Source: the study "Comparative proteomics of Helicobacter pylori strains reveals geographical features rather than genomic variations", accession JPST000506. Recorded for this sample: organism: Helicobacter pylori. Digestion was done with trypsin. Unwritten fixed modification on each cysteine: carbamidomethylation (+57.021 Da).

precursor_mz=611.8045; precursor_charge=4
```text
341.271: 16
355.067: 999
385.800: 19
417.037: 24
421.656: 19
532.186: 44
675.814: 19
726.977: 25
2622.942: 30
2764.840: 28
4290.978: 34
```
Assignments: none made
Rank 1: NANFNM(ox)GLLIGYQHYFGANKR
Posterior probability: 60%
Runners-up: nothing close